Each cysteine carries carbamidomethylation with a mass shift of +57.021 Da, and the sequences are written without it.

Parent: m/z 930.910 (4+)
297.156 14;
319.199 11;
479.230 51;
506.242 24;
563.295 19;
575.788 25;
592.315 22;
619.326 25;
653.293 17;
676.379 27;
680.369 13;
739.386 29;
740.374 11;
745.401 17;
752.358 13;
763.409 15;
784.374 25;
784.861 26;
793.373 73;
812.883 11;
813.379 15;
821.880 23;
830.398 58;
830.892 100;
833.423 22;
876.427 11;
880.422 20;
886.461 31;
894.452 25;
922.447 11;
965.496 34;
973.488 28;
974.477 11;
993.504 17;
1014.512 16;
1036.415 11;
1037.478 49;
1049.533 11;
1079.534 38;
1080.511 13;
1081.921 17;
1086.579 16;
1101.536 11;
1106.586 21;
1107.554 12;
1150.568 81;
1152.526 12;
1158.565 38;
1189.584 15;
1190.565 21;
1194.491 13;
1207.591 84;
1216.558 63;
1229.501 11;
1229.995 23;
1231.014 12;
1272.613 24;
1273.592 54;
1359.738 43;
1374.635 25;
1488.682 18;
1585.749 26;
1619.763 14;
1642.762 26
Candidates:
  AIVDCGFEHPSEVQHECIPQAILGM(+15.99)DVLCQAK and an iron(III) ion in place of three protons (+52.911 Da), position not fixed by the fragments (prob. 40%)
Neutral mass: 3719.611 Da
Peak annotations:
297.156 14 ?;
319.199 11 ?;
479.230 51 ?;
506.242 24 y(4);
563.295 19 ?;
575.788 25 y(10)²⁺;
592.315 22 ?;
619.326 25 y(5);
653.293 17 ?;
676.379 27 ?;
680.369 13 ?;
739.386 29 ?;
740.374 11 ?;
745.401 17 ?;
752.358 13 ?;
763.409 15 ?;
784.374 25 ?;
784.861 26 ?;
793.373 73 ?;
812.883 11 ?;
813.379 15 ?;
821.880 23 ?;
830.398 58 ?;
830.892 100 ?;
833.423 22 y(7);
876.427 11 ?;
880.422 20 ?;
886.461 31 ?;
894.452 25 ?;
922.447 11 ?;
965.496 34 ?;
973.488 28 y(9)-CH4SO;
974.477 11 ?;
993.504 17 ?;
1014.512 16 ?;
1036.415 11 ?;
1037.478 49 y(9);
1049.533 11 ?;
1079.534 38 ?;
1080.511 13 ?;
1081.921 17 ?;
1086.579 16 ?;
1101.536 11 ?;
1106.586 21 ?;
1107.554 12 ?;
1150.568 81 y(10);
1152.526 12 ?;
1158.565 38 ?;
1189.584 15 ?;
1190.565 21 ?;
1194.491 13 ?;
1207.591 84 ?;
1216.558 63 ?;
1229.501 11 b(21)²⁺;
1229.995 23 b(21)²⁺ M+1;
1231.014 12 ?;
1272.613 24 ?;
1273.592 54 ?;
1359.738 43 ?;
1374.635 25 ?;
1488.682 18 ?;
1585.749 26 ?;
1619.763 14 ?;
1642.762 26 ?

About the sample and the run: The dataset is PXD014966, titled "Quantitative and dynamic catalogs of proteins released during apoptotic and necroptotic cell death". Sample: Homo sapiens. Sample conditions: treatment: vehicle (DMSO); time: 7 h; method: label-free. The protein sample was treated with trypsin for digestion. How were the ions fragmented? By HCD.